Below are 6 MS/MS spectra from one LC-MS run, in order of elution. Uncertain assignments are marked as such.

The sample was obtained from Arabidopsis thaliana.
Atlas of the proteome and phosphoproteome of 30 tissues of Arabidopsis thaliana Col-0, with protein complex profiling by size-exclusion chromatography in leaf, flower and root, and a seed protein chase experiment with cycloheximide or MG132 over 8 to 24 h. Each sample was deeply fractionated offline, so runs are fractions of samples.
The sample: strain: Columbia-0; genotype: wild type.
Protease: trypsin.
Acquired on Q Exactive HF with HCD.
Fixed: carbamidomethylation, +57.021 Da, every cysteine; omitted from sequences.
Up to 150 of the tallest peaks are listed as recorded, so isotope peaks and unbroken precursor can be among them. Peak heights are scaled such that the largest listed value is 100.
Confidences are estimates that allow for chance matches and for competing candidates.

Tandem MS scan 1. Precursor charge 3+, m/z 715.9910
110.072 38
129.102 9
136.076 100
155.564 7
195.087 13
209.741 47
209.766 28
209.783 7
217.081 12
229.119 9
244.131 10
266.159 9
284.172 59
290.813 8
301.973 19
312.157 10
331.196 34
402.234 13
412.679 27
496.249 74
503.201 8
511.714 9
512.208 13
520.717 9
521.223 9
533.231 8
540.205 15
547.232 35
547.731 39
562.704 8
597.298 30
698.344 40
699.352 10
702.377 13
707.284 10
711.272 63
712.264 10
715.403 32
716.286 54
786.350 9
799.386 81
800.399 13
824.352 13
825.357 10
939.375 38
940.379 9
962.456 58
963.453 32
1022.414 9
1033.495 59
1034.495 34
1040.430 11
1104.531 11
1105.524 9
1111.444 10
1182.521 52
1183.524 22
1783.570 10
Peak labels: 284.172 y2+ | 496.249 y4+ | 597.298 y5+ | 698.344 y6+ | 799.386 y7+ | 962.456 y8+ | 1033.495 y9+ | 1104.531 y10+ | 195.087 b2+ | 540.205 b5+ | 711.272 b7+ | 824.352 b8+ | 412.679 b8++ | 939.375 b9+ | 1040.430 b10+ | 520.717 b10++ | 129.102 y1-H2O+ | 266.159 y2-H2O+ | 1022.414 b10-H2O+ | 511.714 b10-H2O++ | 512.208 b10-NH3++ | 547.232 b11-H2O++ | 547.731 b11-NH3++ | 217.081 int(ES) | 229.119 int(LD) | 244.131 int(TAA) | 110.072 H immonium | 136.076 Y immonium | 521.223 b10++ isotope | 699.352 y6+ isotope | 825.357 b8+ isotope | 940.379 b9+ isotope | 963.453 y8+ isotope | 1034.495 y9+ isotope
Peptide candidates:
* HGESEGNLDTAAYTTTPDHK as its M+2 isotope [99%]
Modifications: none
Chemical formula: C89H134N26O36
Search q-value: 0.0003
Order not fixed by the main ion series: H1-G2, E3-E5, G6-N7, P17-D18, H19-K20

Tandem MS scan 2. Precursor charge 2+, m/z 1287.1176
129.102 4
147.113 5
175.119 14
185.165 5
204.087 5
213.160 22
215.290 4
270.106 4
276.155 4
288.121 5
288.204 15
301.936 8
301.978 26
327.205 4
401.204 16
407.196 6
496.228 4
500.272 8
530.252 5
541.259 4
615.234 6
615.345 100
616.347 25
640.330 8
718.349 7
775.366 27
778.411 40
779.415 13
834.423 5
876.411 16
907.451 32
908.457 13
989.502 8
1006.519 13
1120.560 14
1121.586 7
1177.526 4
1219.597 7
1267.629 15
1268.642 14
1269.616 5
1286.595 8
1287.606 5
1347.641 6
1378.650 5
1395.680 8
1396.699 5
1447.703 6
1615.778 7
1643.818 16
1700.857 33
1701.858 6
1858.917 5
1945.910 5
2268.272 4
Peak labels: 175.119 y1+ | 288.204 y2+ | 615.345 y5+ | 778.411 y6+ | 907.451 y7+ | 1006.519 y8+ | 1120.560 y9+ | 1267.629 y10+ | 1395.680 y11+ | 1615.778 y13+ | 1945.910 y16+ | 213.160 b2+ | 989.502 y8-NH3+ | 1378.650 y11-NH3+ | 185.165 a2+ | 327.205 int(LVGG) | 616.347 y5+ isotope | 779.415 y6+ isotope | 908.457 y7+ isotope | 1268.642 y10+ isotope
Peptide candidates:
* VLVGGSNTNN(deam)GYQFNVEYPTELR as its M+1 isotope [75%]
* VLVGGSNTN(deam)NGYQFNVEYPTELR as its M+1 isotope [10%]

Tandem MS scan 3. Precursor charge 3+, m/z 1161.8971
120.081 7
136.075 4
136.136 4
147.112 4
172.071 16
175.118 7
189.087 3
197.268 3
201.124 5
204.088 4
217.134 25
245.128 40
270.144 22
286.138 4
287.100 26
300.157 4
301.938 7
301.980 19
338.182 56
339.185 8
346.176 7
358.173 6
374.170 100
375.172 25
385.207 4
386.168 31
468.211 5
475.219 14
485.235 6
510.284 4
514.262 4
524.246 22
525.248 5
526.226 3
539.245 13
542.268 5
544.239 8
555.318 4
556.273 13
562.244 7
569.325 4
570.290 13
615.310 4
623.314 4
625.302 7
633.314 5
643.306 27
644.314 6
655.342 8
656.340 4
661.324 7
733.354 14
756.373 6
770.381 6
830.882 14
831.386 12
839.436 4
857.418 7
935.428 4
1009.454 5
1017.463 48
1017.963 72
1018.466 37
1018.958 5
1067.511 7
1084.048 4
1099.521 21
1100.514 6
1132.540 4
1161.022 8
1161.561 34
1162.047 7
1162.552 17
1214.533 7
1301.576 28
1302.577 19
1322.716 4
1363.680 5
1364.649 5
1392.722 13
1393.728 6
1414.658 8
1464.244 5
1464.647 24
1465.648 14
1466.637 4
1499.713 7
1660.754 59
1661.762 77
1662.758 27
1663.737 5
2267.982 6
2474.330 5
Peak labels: 147.112 y1+ | 839.436 y17++ | 1084.048 y22++ | 1414.658 y29++ | 1499.713 y31++ | 172.071 b2+ | 287.100 b3+ | 386.168 b4+ | 485.235 b5+ | 556.273 b6+ | 655.342 b7+ | 756.373 b8+ | 201.124 y2-NH3+ | 468.211 b5-NH3+ | 539.245 b6-NH3+ | 358.173 a4+ | 1161.561 precursor+++ | 656.340 b7+ isotope
Peptide candidates:
* NGDVVAVTGDGTN(deam)DAPALHEADIGLSMGISGTEVAK as its M+1 isotope [80%]
* NGDVVAVTGDGTNDAPALHEADIGLSMGISGTEVAK as its M+2 isotope [5%]
The extra dalton could be deamidation or an isotope peak.

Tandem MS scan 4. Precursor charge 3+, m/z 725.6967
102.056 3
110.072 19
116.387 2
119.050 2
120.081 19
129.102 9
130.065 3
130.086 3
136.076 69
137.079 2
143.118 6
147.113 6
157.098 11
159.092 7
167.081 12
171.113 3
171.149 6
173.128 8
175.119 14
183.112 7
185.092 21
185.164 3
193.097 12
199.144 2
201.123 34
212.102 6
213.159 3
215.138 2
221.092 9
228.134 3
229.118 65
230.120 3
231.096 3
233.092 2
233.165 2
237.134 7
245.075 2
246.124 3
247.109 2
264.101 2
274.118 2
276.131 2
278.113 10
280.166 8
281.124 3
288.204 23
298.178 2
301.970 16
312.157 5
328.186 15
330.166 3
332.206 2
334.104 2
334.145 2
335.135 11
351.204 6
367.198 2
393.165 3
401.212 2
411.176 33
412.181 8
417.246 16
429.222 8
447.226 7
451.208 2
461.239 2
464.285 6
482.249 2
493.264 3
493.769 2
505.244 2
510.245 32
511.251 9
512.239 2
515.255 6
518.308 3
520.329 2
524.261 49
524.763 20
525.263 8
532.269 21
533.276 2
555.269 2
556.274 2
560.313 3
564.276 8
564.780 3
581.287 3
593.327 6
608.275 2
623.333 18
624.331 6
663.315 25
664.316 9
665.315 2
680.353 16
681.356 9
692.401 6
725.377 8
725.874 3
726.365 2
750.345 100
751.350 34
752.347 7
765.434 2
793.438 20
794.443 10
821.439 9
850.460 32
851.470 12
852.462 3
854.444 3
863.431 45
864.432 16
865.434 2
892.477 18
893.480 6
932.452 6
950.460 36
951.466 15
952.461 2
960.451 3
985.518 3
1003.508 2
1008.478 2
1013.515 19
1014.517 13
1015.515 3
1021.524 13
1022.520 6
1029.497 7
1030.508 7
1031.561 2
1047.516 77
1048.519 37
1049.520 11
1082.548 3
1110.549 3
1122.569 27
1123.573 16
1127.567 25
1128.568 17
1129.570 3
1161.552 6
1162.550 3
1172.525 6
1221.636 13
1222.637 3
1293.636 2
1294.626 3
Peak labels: 175.119 y1+ | 288.204 y2+ | 417.246 y3+ | 532.269 y4+ | 663.315 y5+ | 750.345 y6+ | 863.431 y7+ | 950.460 y8+ | 1047.516 y9+ | 524.261 y9++ | 1161.552 y10+ | 581.287 y10++ | 274.118 b2+ | 411.176 b3+ | 510.245 b4+ | 623.333 b5+ | 680.353 b6+ | 793.438 b7+ | 850.460 b8+ | 1013.515 b9+ | 1127.567 b10+ | 932.452 y8-H2O+ | 1029.497 y9-H2O+ | 393.165 b3-H2O+ | 1110.549 b10-NH3+ | 1293.636 b12-H2O+ | 1294.626 b12-NH3+ | 246.124 a2+ | 482.249 a4+ | 143.118 int(LG-CO) | 157.098 int(PS-CO) | 167.081 int(PS-H2O) | 171.113 int(LG) | 173.128 int(SI-CO) | 183.112 int(SI-H2O) | 185.092 int(PS) | 185.164 int(VL-CO) | 193.097 int(GY-CO) | 201.123 int(SI) | 212.102 int(NP) | 213.159 int(VL) | 221.092 int(GY) | 228.134 int(GLG) | 237.134 int(HV) | 245.075 int(DE) | 278.113 int(YN) | 280.166 int(PSI-H2O) | 298.178 int(PSI) | 334.104 int(SMD) | 335.135 int(GYN) | 102.056 E immonium | 110.072 H immonium | 136.076 Y immonium | 159.092 W immonium | 137.079 Y immonium isotope | 412.181 b3+ isotope | 511.251 b4+ isotope | 524.763 y9++ isotope | 525.263 y9++ 2nd isotope | 533.276 y4+ isotope | 624.331 b5+ isotope | 664.316 y5+ isotope | 665.315 y5+ 2nd isotope | 681.356 b6+ isotope | 751.350 y6+ isotope | 752.347 y6+ 2nd isotope | 794.443 b7+ isotope | 851.470 b8+ isotope | 864.432 y7+ isotope | 865.434 y7+ 2nd isotope | 951.466 y8+ isotope | 952.461 y8+ 2nd isotope | 1014.517 b9+ isotope | 1015.515 b9+ 2nd isotope | 1030.508 y9-H2O+ isotope | 1048.519 y9+ isotope | 1049.520 y9+ 2nd isotope | 1128.568 b10+ isotope | 1129.570 b10+ 2nd isotope | 1162.550 y10+ isotope
Peptide candidates:
* SWHVLGLGYNPSISMDEIR as its M+1 isotope [99%]
Modifications: none
Chemical formula: C97H148N26O29S
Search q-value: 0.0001
Order not fixed by the main ion series: S1-W2

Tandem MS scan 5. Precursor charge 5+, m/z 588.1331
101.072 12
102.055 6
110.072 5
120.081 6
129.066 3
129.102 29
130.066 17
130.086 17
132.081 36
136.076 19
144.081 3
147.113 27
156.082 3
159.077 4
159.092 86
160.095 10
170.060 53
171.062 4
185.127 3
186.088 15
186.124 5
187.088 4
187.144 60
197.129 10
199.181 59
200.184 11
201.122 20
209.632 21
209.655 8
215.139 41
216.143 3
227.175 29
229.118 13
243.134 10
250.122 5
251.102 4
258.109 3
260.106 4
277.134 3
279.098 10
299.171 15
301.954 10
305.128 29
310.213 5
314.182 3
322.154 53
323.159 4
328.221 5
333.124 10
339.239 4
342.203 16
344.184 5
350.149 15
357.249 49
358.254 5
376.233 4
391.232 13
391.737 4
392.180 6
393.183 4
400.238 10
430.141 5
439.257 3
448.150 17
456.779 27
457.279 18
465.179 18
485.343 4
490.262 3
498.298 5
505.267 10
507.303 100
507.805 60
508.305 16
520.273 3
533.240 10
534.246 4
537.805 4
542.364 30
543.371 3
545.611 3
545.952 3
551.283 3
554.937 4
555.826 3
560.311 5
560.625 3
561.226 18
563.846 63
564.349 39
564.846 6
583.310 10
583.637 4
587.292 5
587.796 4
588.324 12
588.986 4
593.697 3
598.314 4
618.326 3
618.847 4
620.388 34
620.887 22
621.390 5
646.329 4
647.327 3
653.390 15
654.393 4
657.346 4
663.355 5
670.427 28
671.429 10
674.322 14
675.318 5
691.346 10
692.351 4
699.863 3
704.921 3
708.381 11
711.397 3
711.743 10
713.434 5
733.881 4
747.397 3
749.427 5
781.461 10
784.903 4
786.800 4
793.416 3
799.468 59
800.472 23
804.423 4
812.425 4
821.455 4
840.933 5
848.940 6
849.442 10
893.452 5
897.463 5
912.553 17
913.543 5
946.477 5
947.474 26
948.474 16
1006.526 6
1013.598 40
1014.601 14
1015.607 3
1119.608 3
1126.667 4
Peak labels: 147.113 y1+ | 357.249 y3+ | 485.343 y4+ | 542.364 y5+ | 670.427 y6+ | 799.468 y7+ | 400.238 y7++ | 912.553 y8+ | 456.779 y8++ | 1013.598 y9+ | 507.303 y9++ | 563.846 y10++ | 376.233 y10+++ | 620.388 y11++ | 786.800 y21+++ | 350.149 b2+ | 465.179 b3+ | 691.346 b5+ | 804.423 b6+ | 699.863 b11++ | 784.903 b13++ | 848.940 b14++ | 129.102 y1-H2O+ | 130.086 y1-NH3+ | 339.239 y3-H2O+ | 781.461 y7-H2O+ | 391.232 y7-H2O++ | 498.298 y9-H2O++ | 747.397 b12-H2O++ | 322.154 a2+ | 663.355 a5+ | 185.127 int(IA) | 186.088 int(GQ) | 186.124 int(GK) | 187.144 int(IT-CO) | 197.129 int(IT-H2O) | 199.181 int(LL-CO) | 201.122 int(DL-CO) | 215.139 int(IT) | 227.175 int(LL) | 229.118 int(DL) | 243.134 int(EL) | 251.102 int(YD-CO) | 258.109 int(EQ) | 279.098 int(YD) | 299.171 int(LGQ) | 310.213 int(LIT-H2O) | 314.182 int(QGK) | 328.221 int(LIT) | 342.203 int(DLL) | 344.184 int(TLE) | 392.180 int(YDL) | 505.267 int(YDLL) | 101.072 Q immonium | 102.055 E immonium | 110.072 H immonium | 136.076 Y immonium | 159.092 W immonium | 160.095 W immonium isotope | 200.184 int(LL-CO) isotope | 216.143 int(IT) isotope | 323.159 a2+ isotope | 358.254 y3+ isotope | 391.737 y7-H2O++ isotope | 457.279 y8++ isotope | 507.805 y9++ isotope | 508.305 y9++ 2nd isotope | 543.371 y5+ isotope | 564.349 y10++ isotope | 564.846 y10++ 2nd isotope | 620.887 y11++ isotope | 621.390 y11++ 2nd isotope | 671.429 y6+ isotope | 692.351 b5+ isotope | 800.472 y7+ isotope | 849.442 b14++ isotope | 1014.601 y9+ isotope | 1015.607 y9+ 2nd isotope
Peptide candidates:
* WYDLLIAHKEELGQLITLEQGKPLK as its M+1 isotope [99%]
Modifications: none
Chemical formula: C137H219N33O38
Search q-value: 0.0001
Order not fixed by the main ion series: W1-Y2, A7-E11, L12-G13, P23-L24

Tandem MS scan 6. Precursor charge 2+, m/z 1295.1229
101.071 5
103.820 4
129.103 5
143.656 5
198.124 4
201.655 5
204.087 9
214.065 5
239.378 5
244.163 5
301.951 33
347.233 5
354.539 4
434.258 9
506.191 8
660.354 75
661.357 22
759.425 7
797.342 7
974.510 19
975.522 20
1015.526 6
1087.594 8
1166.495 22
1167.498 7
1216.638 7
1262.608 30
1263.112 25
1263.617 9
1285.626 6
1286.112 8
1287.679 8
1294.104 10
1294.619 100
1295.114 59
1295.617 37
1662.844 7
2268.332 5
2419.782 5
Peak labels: 347.233 y3+ | 434.258 y4+ | 660.354 y6+ | 759.425 y7+ | 974.510 y10+ | 1087.594 y11+ | 1216.638 y12+ | 1287.679 y13+ | 506.191 b4+ | 129.103 y1-H2O+ | 1294.104 precursor++ | 101.071 Q immonium | 661.357 y6+ isotope | 975.522 y10+ isotope
Peptide candidates:
* KM(ox)DDEYQNFLAELGGTVPESSLK as its M+2 isotope [85%]
* KM(ox)DDEYQN(deam)FLAELGGTVPESSLK as its M+1 isotope [5%]
The extra dalton could be deamidation or an isotope peak.
Modifications: oxidation on M2
Chemical formula: C112H175N27O41S
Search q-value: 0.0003
Order not fixed by the main ion series: K1-D4, E5-L10, G14-T16, P18-E19, S21-K23